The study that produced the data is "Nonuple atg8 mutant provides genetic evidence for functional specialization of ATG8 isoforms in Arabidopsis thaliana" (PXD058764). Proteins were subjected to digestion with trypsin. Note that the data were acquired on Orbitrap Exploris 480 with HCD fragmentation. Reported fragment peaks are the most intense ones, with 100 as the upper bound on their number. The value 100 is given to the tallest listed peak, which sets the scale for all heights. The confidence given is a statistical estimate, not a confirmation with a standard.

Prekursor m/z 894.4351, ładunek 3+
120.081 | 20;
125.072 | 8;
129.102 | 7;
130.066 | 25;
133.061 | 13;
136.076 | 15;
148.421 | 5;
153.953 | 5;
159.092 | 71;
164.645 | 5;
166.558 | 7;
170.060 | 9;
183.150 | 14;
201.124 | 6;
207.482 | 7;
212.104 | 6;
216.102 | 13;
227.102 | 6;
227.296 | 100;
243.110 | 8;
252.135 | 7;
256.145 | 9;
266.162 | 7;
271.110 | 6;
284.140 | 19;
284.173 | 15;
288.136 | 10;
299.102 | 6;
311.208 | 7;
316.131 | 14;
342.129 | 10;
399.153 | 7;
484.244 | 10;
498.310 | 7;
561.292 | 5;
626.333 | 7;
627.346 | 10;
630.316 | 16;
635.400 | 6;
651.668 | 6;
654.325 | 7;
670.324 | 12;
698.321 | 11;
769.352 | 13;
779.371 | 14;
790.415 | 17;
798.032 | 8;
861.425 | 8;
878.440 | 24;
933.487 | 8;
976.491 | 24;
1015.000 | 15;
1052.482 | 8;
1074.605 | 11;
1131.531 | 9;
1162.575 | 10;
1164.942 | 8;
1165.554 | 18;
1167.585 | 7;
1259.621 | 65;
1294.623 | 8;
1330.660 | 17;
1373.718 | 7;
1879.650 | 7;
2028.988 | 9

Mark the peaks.
| m/z | ion |
|---|---|
| 129.102 | y1-H2O |
| 136.076 | imm. Y |
| 159.092 | imm. W |
| 266.162 | y2-H2O |
| 284.173 | y2 |
| 288.136 | a2 |
| 316.131 | b2 |
| 342.129 | PED internal |
| 399.153 | PEDG internal |
| 498.310 | y4 |
| 626.333 | a6 |
| 627.346 | y5 |
| 630.316 | y9(2+) |
| 654.325 | b6 |
| 698.321 | PEDGLW internal |
| 790.415 | y6 |
| 976.491 | y7 |
| 1052.482 | b10 |
| 1162.575 | y8 |
| 1165.554 | b11 |
| 1259.621 | y9 |
| 1330.660 | y10 |

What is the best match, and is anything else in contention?
WEAGPIPEDGLWAPWWYETLHK
How sure: almost certain
Other possibilities: none found

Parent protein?
Branched-chain-amino-acid aminotransferase-like protein 2 (At5g27410, Q9ASR4), residues 178 to 199; it is shared, with other genes numbering 3.

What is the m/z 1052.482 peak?
Assignment for m/z 1052.482: b10, i.e. the first 10 residues (WEAGPIPEDG), charge 1+.

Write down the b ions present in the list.
b2, b6, b10 and b11.

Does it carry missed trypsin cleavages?
Count: 0.